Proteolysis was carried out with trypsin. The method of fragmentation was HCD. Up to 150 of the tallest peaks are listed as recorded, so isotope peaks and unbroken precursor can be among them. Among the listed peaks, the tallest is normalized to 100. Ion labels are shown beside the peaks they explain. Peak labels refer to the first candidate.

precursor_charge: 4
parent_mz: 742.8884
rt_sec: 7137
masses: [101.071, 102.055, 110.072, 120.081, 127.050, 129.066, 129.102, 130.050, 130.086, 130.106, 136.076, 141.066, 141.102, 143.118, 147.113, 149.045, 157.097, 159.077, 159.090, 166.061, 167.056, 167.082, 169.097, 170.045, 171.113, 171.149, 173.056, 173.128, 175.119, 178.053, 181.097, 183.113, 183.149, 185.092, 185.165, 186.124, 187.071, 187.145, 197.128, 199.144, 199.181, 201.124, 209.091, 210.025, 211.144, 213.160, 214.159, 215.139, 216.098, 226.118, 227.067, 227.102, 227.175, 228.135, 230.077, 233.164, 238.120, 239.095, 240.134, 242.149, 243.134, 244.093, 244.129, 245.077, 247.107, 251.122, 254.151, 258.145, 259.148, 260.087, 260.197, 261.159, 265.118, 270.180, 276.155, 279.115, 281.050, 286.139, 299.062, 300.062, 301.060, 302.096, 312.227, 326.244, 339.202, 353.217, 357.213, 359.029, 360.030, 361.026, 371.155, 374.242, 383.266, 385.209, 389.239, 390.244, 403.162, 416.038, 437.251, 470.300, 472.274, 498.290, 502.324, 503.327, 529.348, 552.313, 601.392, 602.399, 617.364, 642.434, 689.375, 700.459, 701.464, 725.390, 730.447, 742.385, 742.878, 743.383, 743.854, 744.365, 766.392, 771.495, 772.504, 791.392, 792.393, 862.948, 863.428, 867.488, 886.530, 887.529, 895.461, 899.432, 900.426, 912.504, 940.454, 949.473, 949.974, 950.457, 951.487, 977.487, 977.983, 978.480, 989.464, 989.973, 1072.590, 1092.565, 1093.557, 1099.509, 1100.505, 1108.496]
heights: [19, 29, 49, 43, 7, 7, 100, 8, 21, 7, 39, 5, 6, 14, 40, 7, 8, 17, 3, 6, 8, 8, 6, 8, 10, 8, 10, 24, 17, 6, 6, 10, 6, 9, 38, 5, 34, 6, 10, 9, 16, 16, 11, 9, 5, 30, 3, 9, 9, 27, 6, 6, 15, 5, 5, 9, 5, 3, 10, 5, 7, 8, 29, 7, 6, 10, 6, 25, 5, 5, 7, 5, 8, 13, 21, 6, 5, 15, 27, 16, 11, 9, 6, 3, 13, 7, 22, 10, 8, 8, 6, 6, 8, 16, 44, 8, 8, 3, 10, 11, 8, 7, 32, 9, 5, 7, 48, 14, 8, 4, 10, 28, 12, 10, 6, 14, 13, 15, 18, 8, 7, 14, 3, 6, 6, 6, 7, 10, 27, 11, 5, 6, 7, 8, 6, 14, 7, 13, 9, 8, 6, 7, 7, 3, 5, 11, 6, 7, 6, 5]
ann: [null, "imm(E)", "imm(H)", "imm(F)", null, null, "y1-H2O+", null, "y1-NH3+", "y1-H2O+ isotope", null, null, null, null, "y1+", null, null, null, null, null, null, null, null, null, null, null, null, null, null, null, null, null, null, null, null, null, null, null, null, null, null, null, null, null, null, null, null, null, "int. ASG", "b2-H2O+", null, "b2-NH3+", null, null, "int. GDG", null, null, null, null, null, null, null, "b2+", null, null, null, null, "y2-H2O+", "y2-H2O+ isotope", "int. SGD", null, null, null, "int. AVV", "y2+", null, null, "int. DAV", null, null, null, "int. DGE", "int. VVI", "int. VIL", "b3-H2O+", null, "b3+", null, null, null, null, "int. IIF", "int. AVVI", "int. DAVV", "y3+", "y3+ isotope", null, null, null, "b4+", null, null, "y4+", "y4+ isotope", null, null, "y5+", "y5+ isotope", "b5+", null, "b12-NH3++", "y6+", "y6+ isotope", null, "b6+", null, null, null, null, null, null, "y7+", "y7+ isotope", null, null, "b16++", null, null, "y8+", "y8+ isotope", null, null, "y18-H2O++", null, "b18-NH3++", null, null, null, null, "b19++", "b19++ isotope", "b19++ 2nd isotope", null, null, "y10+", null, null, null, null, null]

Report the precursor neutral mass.
Multiplying (m/z − 1.00728) by 4 gives a neutral mass of 2967.524 Da.

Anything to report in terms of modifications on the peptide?
None to report.

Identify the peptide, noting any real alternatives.
DKIIFLHGKVNEASGDGDGEDAVVILEK - 0.99

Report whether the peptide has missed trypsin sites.
2 left uncut: after K2 and K9.